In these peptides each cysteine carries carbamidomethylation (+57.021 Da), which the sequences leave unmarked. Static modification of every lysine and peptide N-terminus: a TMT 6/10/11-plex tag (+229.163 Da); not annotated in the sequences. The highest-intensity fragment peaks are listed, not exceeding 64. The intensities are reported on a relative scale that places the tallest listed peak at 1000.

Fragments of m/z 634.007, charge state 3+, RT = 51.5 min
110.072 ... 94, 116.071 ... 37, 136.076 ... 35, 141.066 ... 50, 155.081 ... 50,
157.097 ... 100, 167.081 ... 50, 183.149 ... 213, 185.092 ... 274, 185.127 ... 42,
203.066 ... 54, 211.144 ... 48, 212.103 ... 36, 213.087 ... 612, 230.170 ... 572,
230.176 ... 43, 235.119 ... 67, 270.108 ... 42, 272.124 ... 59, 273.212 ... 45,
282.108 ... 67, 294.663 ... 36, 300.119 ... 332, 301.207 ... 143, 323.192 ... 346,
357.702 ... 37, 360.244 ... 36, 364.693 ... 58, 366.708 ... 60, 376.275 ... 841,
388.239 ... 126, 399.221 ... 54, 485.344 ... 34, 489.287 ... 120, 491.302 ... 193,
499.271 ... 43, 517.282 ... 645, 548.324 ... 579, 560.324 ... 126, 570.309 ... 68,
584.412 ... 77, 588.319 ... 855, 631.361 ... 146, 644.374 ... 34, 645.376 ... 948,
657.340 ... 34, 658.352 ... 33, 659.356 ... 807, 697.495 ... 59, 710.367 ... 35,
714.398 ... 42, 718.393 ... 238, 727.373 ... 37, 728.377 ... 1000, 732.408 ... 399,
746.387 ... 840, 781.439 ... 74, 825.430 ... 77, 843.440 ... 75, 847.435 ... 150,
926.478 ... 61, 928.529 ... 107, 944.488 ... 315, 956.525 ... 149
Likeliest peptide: ASEAASPLPDSPGDK 0.99
PTMs: only the fixed ones; Monoisotopic mass: 1898.9991 Da; Matched intensity: 93%; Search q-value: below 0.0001; From protein: Tensin-3 (TNS3, Q68CZ2); Species: Homo sapiens
Labelled peaks:
155.081	int(PG)
157.097	int(SP-CO)
167.081	int(SP-H2O)
183.149	int(PL-CO)
185.092	int(SP)
203.066	int(DS)
211.144	int(PL)
213.087	int(PD)
230.170	tag ion
270.108	int(PGD)
272.124	int(EAA)
273.212	a1
282.108	int(PDS-H2O)
300.119	int(PDS)
301.207	b1
323.192	y4 2+
357.702	y5-H2O 2+
360.244	a2
366.708	y5 2+
376.275	y1
388.239	b2
489.287	a3
491.302	y2
499.271	b3-H2O
517.282	b3
548.324	y3
560.324	a4
570.309	b4-H2O
588.319	b4
631.361	a5
645.376	y4
659.356	b5
714.398	y5-H2O
718.393	a6
728.377	b6-H2O
732.408	y5
746.387	b6
825.430	b7-H2O
843.440	b7
847.435	y6
926.478	y7-H2O
928.529	a8
944.488	y7
956.525	b8

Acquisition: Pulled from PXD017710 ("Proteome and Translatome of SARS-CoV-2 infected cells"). The sample was prepared from Homo sapiens. Proteolysis: trypsin. Spectra were recorded on Q Exactive HF using HCD fragmentation.